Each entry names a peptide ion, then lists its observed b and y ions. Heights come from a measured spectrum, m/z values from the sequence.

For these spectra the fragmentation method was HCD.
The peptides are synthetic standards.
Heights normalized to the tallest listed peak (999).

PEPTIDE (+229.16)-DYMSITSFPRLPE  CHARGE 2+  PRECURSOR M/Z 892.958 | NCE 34
[
m_z: 245.11, intensity: 759, annotation: y2;
m_z: 345.20, intensity: 999, annotation: b1;
m_z: 358.20, intensity: 100, annotation: y3;
m_z: 508.26, intensity: 480, annotation: b2;
m_z: 514.30, intensity: 30, annotation: y4;
m_z: 611.35, intensity: 360, annotation: y5;
m_z: 639.30, intensity: 360, annotation: b3;
m_z: 714.36, intensity: 749, annotation: b10++;
m_z: 726.33, intensity: 420, annotation: b4;
m_z: 758.42, intensity: 80, annotation: y6;
m_z: 770.91, intensity: 130, annotation: b11++;
m_z: 819.43, intensity: 110, annotation: b12++;
m_z: 839.42, intensity: 300, annotation: b5;
m_z: 845.45, intensity: 110, annotation: y7;
m_z: 940.46, intensity: 190, annotation: b6;
m_z: 946.50, intensity: 300, annotation: y8;
m_z: 1027.50, intensity: 200, annotation: b7;
m_z: 1059.58, intensity: 110, annotation: y9;
m_z: 1146.62, intensity: 300, annotation: y10;
m_z: 1174.57, intensity: 130, annotation: b8;
m_z: 1277.66, intensity: 160, annotation: y11;
m_z: 1440.72, intensity: 270, annotation: y12
]

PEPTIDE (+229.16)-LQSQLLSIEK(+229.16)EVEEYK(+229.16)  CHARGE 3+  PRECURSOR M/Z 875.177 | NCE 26
[
m_z: 343.25, intensity: 579, annotation: b1;
m_z: 376.28, intensity: 470, annotation: y1;
m_z: 471.31, intensity: 270, annotation: b2;
m_z: 539.34, intensity: 609, annotation: y2;
m_z: 558.34, intensity: 110, annotation: b3;
m_z: 668.38, intensity: 470, annotation: y3;
m_z: 686.40, intensity: 200, annotation: b4;
m_z: 691.90, intensity: 889, annotation: y7++;
m_z: 756.42, intensity: 360, annotation: y8++;
m_z: 797.42, intensity: 460, annotation: y4;
m_z: 799.49, intensity: 220, annotation: b5;
m_z: 800.00, intensity: 360, annotation: b10++;
m_z: 812.96, intensity: 180, annotation: y9++;
m_z: 856.48, intensity: 999, annotation: y10++;
m_z: 864.52, intensity: 899, annotation: b11++;
m_z: 896.49, intensity: 310, annotation: y5;
m_z: 912.57, intensity: 210, annotation: b6;
m_z: 914.05, intensity: 889, annotation: b12++;
m_z: 969.56, intensity: 220, annotation: y12++;
m_z: 978.57, intensity: 939, annotation: b13++;
m_z: 1025.54, intensity: 210, annotation: y6;
m_z: 1043.10, intensity: 829, annotation: b14++;
m_z: 1077.11, intensity: 400, annotation: y14++;
m_z: 1124.63, intensity: 400, annotation: b15++;
m_z: 1141.14, intensity: 729, annotation: y15++;
m_z: 1241.73, intensity: 190, annotation: b9
]

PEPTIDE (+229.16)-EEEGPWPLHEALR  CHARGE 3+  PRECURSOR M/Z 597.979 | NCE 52
[
m_z: 175.12, intensity: 470, annotation: y1;
m_z: 288.20, intensity: 60, annotation: y2;
m_z: 313.17, intensity: 80, annotation: y5++;
m_z: 359.21, intensity: 569, annotation: b1;
m_z: 488.26, intensity: 999, annotation: b2;
m_z: 617.30, intensity: 909, annotation: b3;
m_z: 625.34, intensity: 170, annotation: y5;
m_z: 674.32, intensity: 979, annotation: b4;
m_z: 738.43, intensity: 70, annotation: y6;
m_z: 771.37, intensity: 70, annotation: b5;
m_z: 835.48, intensity: 110, annotation: y7;
m_z: 957.45, intensity: 10, annotation: b6
]

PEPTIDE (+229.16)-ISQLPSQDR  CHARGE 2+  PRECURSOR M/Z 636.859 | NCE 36
[
m_z: 175.12, intensity: 999, annotation: y1;
m_z: 290.15, intensity: 50, annotation: y2;
m_z: 343.25, intensity: 400, annotation: b1;
m_z: 418.20, intensity: 40, annotation: y3;
m_z: 430.29, intensity: 230, annotation: b2;
m_z: 505.24, intensity: 30, annotation: y4;
m_z: 558.34, intensity: 809, annotation: b3;
m_z: 602.29, intensity: 480, annotation: y5;
m_z: 671.43, intensity: 859, annotation: b4;
m_z: 715.37, intensity: 170, annotation: y6;
m_z: 768.48, intensity: 20, annotation: b5;
m_z: 843.43, intensity: 130, annotation: y7;
m_z: 855.51, intensity: 100, annotation: b6;
m_z: 930.46, intensity: 859, annotation: y8;
m_z: 983.57, intensity: 60, annotation: b7;
m_z: 1098.60, intensity: 370, annotation: b8
]